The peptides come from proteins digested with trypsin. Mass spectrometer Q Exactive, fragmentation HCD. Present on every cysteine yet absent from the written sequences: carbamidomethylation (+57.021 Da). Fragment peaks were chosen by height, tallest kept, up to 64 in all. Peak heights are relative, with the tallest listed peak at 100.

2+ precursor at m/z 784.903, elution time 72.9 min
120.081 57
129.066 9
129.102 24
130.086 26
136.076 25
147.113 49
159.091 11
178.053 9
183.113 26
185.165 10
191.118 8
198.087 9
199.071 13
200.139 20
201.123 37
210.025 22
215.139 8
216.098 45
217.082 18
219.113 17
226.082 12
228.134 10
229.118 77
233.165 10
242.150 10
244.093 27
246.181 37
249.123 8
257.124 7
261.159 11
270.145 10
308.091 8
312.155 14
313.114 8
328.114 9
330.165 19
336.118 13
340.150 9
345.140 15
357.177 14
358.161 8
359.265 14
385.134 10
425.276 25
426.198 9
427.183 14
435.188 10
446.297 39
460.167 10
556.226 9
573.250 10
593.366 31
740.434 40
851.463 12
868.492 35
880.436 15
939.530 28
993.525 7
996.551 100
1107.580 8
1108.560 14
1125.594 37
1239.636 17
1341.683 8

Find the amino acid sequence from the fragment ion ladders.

At charge 2+, a precursor m/z of 784.903 gives a neutral mass of 1567.791 Da.

The y series goes from the C-terminus, and its starting value is water plus a proton (19.018):
y1 147.113: +128.095 = K
y2 246.181: +99.068 = V
y3 359.265: +113.084 = L/I
y4 446.297: +87.032 = S
y5 593.366: +147.069 = F
y6 740.434: +147.068 = F
y7 868.492: +128.058 = Q
y8 939.530: +71.038 = A
y9 996.551: +57.021 = G
y10 1125.594: +129.043 = E
y11 1239.636: +114.042 = N
Step from the final y ion to the whole peptide (MH+): 329.16 = residues not identified by this step

Start at 1.007 (a proton) and follow the b series from the N-terminus:
b2 229.118: +228.111 = perhaps D + L/I, or E + V, or M + P (order unknown)
b3 330.165: +101.047 = T
b5 573.250: +243.085 = perhaps D + Q, or E + N, or G + W (order unknown)

So far the sequence reads {228.111}TNEGAQFFSLVK, with masses in place of the unread parts. L = Leu or Ile.

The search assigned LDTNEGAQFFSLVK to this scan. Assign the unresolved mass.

228.111: LD, 228.111 by calculation
Whole peptide: calculated 1567.788 Da, measured 1567.791.

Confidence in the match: 99%
Marked peaks: {"y9": 996.551, "b2": 229.118, "imm. F": 120.081, "y1": 147.113, "int. TN": 216.098, "y6": 740.434, "y4": 446.297, "y2": 246.181, "y10": 1125.594, "a2": 201.123, "y7": 868.492, "y5": 593.366, "y8": 939.530, "int. NE": 244.093, "y1-NH3": 130.086, "y1-H2O": 129.102, "b3": 330.165, "int. DT": 217.082, "y11": 1239.636, "int. TNE": 345.140, "b3-H2O": 312.155, "b4-NH3": 427.183, "y3": 359.265, "y10-NH3": 1108.560, "int. DT-H2O": 199.071, "y7-NH3": 851.463, "int. NE-H2O": 226.082, "b5": 573.250, "int. DTNE": 460.167, "int. TN-H2O": 198.087, "b5-NH3": 556.226, "int. GA": 129.066, "b4-H2O": 426.198, "y10-H2O": 1107.580, "int. GAQ": 257.124}